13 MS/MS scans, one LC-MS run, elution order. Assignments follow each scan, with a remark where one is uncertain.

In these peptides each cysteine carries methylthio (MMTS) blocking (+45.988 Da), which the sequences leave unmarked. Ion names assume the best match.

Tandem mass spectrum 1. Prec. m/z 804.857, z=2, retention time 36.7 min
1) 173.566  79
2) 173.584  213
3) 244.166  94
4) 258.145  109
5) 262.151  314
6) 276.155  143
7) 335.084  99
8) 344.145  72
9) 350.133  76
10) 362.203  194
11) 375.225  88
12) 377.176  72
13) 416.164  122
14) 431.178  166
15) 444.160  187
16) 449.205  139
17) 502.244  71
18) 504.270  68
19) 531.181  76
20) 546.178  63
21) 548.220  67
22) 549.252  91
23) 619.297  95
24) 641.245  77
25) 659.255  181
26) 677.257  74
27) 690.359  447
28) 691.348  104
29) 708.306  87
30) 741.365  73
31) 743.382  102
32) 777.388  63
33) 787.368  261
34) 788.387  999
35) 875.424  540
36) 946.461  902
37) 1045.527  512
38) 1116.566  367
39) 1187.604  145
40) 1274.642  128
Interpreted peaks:
  262.151 y_2+ +SR
  377.176 y_3+ +D
  691.348 y_7+
  788.387 y_8+ +P
  875.424 y_9+ +S
  946.461 y_10+ +A
  1045.527 y_11+ +V
  1116.566 y_12+ +A
  1187.604 y_13+ +A
  1274.642 y_14+ +S
  335.084 b_3+ +CGQ
  546.178 b_6-H2O+
  258.145 VAS internal
Candidate: CGQSAAVASPGGSIDSR
Assignment confidence: firm
Bond coverage: 10 of 16
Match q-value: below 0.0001

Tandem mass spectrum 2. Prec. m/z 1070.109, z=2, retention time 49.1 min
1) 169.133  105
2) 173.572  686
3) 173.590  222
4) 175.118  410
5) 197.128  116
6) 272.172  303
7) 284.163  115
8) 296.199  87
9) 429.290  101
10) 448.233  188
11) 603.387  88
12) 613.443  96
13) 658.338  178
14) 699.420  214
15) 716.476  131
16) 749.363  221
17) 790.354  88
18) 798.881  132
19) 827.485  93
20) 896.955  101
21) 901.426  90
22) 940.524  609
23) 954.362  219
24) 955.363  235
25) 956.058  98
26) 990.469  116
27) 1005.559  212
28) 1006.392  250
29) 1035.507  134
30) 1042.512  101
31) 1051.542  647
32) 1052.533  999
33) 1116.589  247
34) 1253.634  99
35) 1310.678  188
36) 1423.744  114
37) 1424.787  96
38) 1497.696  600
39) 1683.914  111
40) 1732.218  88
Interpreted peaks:
  1116.589 y_10+
  1253.634 y_11+ +H
  1310.678 y_12+ +G
  1423.744 y_13+ +L
  1683.914 y_15+ +FI
  603.387 b_5+
  716.476 b_6+ +I
Candidate: TKLLFILGHGPLTSEQKEK
Assignment confidence: good
Bond coverage: 6 of 18
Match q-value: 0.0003

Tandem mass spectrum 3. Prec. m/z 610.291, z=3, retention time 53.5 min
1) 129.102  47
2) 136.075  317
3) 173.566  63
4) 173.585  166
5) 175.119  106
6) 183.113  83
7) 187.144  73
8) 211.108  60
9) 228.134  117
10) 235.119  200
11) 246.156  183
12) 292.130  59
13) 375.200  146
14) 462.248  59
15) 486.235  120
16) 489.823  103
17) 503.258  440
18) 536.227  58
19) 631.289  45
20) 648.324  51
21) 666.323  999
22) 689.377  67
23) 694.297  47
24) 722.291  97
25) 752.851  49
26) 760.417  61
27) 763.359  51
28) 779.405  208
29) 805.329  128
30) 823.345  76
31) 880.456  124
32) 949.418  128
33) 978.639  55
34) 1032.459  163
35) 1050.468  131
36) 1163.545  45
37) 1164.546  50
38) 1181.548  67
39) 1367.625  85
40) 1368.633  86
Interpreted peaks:
  175.119 y_1+ +R
  246.156 y_2+ +A
  375.200 y_3+ +E
  503.258 y_4+ +Q
  666.323 y_5+ +Y
  779.405 y_6+ +L
  880.456 y_7+ +T
  1181.548 y_10+ +DGE
  1367.625 y_11+ +W
  752.851 y_12++ +H
  228.134 b_2+ +LN
  462.248 b_4+ +PH
  648.324 b_5+ +W
  763.359 b_6+ +D
  949.418 b_8+ +GE
  1050.468 b_9+ +T
  1163.545 b_10+ +L
  486.235 y_4-NH3+
  211.108 b_2-NH3+
  1032.459 b_9-H2O+
  235.119 PH internal
  292.130 YQ internal
  536.227 PHWD internal
  722.291 PHWDGE internal
  136.075 imm. Y
  1164.546 b_10+ isotope
  1368.633 y_11+ isotope
Candidate: LNPHWDGETLYQEAR
Assignment confidence: firm
Bond coverage: 12 of 14
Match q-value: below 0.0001

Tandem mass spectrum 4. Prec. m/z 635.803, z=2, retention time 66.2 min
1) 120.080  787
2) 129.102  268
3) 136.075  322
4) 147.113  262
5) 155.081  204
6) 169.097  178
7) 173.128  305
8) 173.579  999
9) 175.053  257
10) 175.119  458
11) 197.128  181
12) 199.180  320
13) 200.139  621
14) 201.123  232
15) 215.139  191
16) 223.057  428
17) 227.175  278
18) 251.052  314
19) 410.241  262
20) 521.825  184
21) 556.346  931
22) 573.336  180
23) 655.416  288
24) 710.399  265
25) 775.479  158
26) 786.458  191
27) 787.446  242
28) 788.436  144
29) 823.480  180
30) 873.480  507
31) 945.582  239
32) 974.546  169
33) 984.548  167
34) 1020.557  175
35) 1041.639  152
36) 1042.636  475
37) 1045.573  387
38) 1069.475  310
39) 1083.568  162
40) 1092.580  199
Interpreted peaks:
  147.113 y_1+ +K
  556.346 y_5+
  655.416 y_6+ +V
  786.458 y_7+ +M
  873.480 y_8+ +S
  1020.557 y_9+ +F
  251.052 b_2+ +TC
  129.102 y_1-H2O+
  223.057 a_2+
  410.241 PALQ internal
  120.080 imm. F
Candidate: TCFSMVPALQK
Assignment confidence: firm
Bond coverage: 6 of 10
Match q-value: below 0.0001

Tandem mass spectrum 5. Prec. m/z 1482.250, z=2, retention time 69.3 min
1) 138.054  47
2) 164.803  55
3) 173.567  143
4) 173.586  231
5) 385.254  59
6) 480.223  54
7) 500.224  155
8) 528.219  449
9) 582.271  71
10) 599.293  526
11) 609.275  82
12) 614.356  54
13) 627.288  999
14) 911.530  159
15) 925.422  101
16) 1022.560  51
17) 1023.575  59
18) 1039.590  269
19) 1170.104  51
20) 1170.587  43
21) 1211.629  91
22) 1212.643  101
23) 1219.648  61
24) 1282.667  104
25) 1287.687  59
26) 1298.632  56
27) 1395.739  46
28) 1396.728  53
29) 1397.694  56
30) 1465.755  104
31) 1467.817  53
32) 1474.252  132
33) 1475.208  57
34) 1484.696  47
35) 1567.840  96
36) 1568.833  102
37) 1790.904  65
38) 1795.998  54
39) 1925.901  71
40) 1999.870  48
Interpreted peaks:
  385.254 y_3+ +PLR
  614.356 y_5+ +QT
  911.530 y_8+ +PTV
  1039.590 y_9+ +Q
  1211.629 y_11+ +GD
  1282.667 y_12+ +A
  1395.739 y_13+ +L
  1567.840 y_15+ +TA
  528.219 b_5+
  627.288 b_6+ +V
  925.422 b_9+ +PNS
  1022.560 y_9-NH3+
  609.275 b_6-H2O+
  500.224 a_5+
  599.293 a_6+
  1212.643 y_11+ isotope
  1568.833 y_15+ isotope
Candidate: FGGEHVPNSPFQVTALAGDQPTVQTPLR
Assignment confidence: good
Bond coverage: 11 of 27
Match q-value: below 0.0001

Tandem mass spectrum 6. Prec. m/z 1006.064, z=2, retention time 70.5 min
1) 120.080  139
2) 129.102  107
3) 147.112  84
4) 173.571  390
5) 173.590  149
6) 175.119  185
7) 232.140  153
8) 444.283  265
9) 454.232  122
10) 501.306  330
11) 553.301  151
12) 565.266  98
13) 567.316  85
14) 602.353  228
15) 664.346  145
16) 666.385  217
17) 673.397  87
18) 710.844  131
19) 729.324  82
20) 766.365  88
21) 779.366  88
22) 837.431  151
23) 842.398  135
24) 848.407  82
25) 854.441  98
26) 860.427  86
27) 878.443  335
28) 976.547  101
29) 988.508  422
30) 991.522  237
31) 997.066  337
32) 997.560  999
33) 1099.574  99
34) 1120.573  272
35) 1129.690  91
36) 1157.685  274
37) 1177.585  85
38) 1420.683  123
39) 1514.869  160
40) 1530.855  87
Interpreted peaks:
  175.119 y_1+ +R
  232.140 y_2+ +G
  854.441 y_7+
  1530.855 y_14+
  1157.685 b_11+
  837.431 y_7-NH3+
  567.316 y_10-H2O++
  1129.690 a_11+
  997.066 prec-H2O++
  997.560 prec-NH3++
Candidate: RPNLPQPGILAPPWLEGR
Assignment confidence: tentative

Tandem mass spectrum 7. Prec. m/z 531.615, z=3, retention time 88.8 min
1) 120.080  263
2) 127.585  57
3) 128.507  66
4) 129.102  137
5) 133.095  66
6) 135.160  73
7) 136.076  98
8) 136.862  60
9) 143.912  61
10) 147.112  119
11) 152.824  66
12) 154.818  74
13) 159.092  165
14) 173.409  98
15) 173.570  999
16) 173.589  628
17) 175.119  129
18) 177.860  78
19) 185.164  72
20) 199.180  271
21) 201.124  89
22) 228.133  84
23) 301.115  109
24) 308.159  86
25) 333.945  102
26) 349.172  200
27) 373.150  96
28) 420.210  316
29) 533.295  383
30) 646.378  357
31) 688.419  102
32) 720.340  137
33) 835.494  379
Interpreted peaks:
  147.112 y_1+ +K
  349.172 y_3+ +SD
  420.210 y_4+ +A
  533.295 y_5+ +L
  646.378 y_6+ +L
  228.133 b_2+ +IN
  129.102 y_1-H2O+
  301.115 NGE internal
  373.150 GEW internal
  120.080 imm. F
  159.092 imm. W
Candidate: INGEWFSILLASDK
Assignment confidence: good
Bond coverage: 6 of 13
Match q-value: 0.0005

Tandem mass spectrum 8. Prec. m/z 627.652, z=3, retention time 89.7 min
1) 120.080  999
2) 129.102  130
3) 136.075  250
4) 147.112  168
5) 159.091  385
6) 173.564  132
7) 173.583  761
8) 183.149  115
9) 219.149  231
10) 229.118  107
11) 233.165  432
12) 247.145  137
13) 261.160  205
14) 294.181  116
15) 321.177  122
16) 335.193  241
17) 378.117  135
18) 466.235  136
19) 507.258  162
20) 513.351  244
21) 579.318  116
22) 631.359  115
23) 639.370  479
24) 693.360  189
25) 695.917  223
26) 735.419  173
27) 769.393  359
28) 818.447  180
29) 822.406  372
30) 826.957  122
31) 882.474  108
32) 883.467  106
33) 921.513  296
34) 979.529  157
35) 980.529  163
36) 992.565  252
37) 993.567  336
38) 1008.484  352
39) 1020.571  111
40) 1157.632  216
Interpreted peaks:
  147.112 y_1+ +K
  335.193 y_3+ +ST
  466.235 y_4+ +M
  579.318 y_5+ +L
  693.360 y_6+ +N
  822.406 y_7+ +E
  1008.484 y_8+ +W
  129.102 y_1-H2O+
  159.091 imm. W
Candidate: NSGSLSLTLWENLMSTK
Assignment confidence: good
Bond coverage: 7 of 16
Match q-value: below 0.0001

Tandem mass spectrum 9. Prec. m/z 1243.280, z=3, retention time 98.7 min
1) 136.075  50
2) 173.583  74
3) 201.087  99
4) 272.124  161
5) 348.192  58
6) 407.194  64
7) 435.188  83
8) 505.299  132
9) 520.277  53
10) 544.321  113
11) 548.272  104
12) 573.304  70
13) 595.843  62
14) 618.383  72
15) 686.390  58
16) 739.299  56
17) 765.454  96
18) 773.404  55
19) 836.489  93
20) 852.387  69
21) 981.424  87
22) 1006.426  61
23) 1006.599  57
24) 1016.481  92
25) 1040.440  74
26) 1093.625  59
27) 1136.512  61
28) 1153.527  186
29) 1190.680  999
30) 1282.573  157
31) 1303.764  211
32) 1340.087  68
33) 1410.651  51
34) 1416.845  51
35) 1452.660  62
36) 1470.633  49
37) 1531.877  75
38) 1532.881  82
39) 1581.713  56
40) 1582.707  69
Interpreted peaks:
  505.299 y_5+
  618.383 y_6+ +I
  765.454 y_7+ +F
  836.489 y_8+ +A
  1006.599 y_10+ +GL
  1093.625 y_11+ +S
  1190.680 y_12+ +P
  595.843 y_12++
  1303.764 y_13+ +L
  1416.845 y_14+ +I
  1531.877 y_15+ +D
  1040.440 b_9+
  1153.527 b_10+ +I
  1282.573 b_11+ +E
  1452.660 b_13+ +GL
  1581.713 b_14+ +E
  348.192 FIS internal
  573.304 PSGLAF internal
  739.299 PQNCHL internal
  1532.881 y_15+ isotope
  1582.707 b_14+ isotope
Candidate: ATEPQNCHLIEGLENGSEDIDILPSGLAFISTGLK
Assignment confidence: good
Bond coverage: 15 of 34
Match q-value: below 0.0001
Further peaks fit a co-eluting peptide: AEAYLIEEMYDEAIQDYEAAQEHNENDQQIR, 3+, precursor 1243.55. Ions: b_2+ 201.087, b_3+ 272.124, b_4+ 435.188, y_4+ 544.321, b_5+ 548.272, y_8+ 1016.481

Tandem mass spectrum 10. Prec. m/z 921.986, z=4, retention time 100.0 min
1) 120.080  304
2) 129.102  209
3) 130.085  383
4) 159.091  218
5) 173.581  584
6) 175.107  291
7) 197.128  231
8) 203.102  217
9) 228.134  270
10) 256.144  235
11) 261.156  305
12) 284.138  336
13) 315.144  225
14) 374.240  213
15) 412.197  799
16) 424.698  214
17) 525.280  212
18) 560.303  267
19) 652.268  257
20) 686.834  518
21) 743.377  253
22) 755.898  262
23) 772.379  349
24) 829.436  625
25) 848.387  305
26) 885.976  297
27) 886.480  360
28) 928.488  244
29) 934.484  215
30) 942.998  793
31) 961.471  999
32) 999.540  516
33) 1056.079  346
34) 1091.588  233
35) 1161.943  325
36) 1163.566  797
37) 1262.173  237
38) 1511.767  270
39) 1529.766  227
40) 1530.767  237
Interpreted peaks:
  261.156 y_2+ +NK
  374.240 y_3+ +L
  560.303 y_5+ +AD
  772.379 y_7+ +PD
  928.488 y_8+ +R
  755.898 y_13++
  829.436 y_14++ +F
  885.976 y_15++ +L
  942.998 y_16++ +N
  999.540 y_17++ +L
  1056.079 y_18++ +L
  203.102 b_2+ +TT
  1163.566 b_11+
  129.102 y_1-H2O+
  130.085 y_1-NH3+
  934.484 y_16-NH3++
  175.107 a_2+
  197.128 PV internal
  228.134 LN internal
  256.144 PW-CO internal
  284.138 PW internal
  315.144 WQ internal
  412.197 PWQ internal
  525.280 LPWQ internal
  120.080 imm. F
  159.091 imm. W
  886.480 y_15++ isotope
Candidate: TTPVIDGHNDLPWQLLNLFNNQLLRPDADLNK
Assignment confidence: good
Bond coverage: 13 of 31
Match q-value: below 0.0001

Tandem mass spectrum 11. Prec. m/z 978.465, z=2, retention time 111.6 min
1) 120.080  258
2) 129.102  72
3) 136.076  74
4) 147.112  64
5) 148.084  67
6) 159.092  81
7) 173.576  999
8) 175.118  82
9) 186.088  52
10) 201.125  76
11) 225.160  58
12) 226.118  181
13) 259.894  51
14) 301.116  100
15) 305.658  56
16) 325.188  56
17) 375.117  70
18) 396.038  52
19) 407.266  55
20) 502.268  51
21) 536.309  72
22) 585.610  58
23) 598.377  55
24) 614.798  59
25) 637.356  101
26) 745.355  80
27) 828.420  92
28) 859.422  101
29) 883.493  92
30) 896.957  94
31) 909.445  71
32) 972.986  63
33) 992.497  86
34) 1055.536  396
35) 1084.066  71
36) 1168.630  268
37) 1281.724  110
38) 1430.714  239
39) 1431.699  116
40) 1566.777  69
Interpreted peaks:
  147.112 y_1+ +K
  407.266 y_3+ +FL
  536.309 y_4+ +E
  637.356 y_5+ +T
  883.493 y_7+ +FV
  1055.536 y_9+ +GD
  1168.630 y_10+ +L
  1281.724 y_11+ +L
  1430.714 y_12+ +C
  828.420 y_14++ +PQ
  301.116 b_3+ +ADN
  129.102 y_1-H2O+
  375.117 PQC internal
  120.080 imm. F
Candidate: ADNPQCLLGDFVTEFLK
Assignment confidence: firm
Bond coverage: 10 of 16
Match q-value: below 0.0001

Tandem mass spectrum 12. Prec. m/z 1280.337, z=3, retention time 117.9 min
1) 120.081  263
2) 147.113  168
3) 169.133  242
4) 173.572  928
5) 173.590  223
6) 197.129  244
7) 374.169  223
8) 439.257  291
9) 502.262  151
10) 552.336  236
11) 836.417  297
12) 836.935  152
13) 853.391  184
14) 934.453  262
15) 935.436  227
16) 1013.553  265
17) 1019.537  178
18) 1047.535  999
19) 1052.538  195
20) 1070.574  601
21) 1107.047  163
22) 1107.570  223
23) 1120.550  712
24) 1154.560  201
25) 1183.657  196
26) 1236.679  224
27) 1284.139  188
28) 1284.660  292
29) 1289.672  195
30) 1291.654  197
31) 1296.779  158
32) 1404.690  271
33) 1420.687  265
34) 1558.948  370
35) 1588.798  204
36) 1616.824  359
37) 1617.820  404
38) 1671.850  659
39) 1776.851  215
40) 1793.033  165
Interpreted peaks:
  147.113 y_1+ +K
  853.391 y_7+
  1120.550 y_10+ +PAV
  1404.690 y_13+ +GNL
  1671.850 y_16+ +PGI
  836.417 y_16++
  934.453 b_8+
  1047.535 b_9+ +L
  1291.654 b_11+ +PF
  1420.687 b_12+ +E
  1616.824 b_14+ +PV
  935.436 y_8-NH3+
  1019.537 b_18-NH3++
  169.133 PV-CO internal
  197.129 PV internal
  374.169 PFE internal
  439.257 PVLE internal
  120.081 imm. F
  1617.820 b_14+ isotope
Candidate: FGIRDDMVLPFEPVPVLEIPGIGNLPAVTVCDELK
Assignment confidence: good
Bond coverage: 10 of 34
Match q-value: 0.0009

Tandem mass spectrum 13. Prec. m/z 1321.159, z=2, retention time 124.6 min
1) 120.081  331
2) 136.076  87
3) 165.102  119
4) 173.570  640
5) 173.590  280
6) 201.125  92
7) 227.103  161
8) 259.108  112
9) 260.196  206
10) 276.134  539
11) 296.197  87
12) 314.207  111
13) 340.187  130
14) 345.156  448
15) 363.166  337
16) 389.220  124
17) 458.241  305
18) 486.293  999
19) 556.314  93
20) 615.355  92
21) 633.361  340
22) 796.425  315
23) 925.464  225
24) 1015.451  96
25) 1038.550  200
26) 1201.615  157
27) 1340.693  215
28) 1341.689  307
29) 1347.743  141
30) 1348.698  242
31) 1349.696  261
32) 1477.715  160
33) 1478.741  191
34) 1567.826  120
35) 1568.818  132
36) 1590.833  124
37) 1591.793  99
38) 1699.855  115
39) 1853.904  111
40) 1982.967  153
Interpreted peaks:
  260.196 y_2+ +LK
  486.293 y_4+ +PE
  633.361 y_5+ +F
  796.425 y_6+ +Y
  925.464 y_7+ +E
  1038.550 y_8+ +L
  1201.615 y_9+ +Y
  1477.715 y_11+ +EF
  276.134 b_2+ +FQ
  363.166 b_3+ +S
  615.355 y_5-H2O+
  259.108 b_2-NH3+
  345.156 b_3-H2O+
  458.241 b_4-H2O+
  201.125 SI internal
  227.103 PE internal
  296.197 SIL-H2O internal
  314.207 SIL internal
  340.187 PEL internal
  120.081 imm. F
  136.076 imm. Y
Candidate: FQSILAEDFLEFYLEYFPELK
Assignment confidence: firm
Bond coverage: 10 of 20
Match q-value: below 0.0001

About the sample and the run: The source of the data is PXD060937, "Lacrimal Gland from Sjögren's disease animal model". The sample analysed here came from Mus musculus. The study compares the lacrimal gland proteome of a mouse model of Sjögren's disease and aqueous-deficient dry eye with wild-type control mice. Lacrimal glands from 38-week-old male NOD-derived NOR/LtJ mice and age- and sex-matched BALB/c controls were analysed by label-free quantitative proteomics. Recorded for this sample: material: lacrimal gland; strain: NOR/LtJ (NOD-derived); health: Sjögren's disease model (dry eye); time: 38 weeks of age; extract: urea lysate, S-Trap tryptic digest. Proteolytic enzyme: trypsin. These are HCD spectra acquired on Orbitrap Fusion ETD.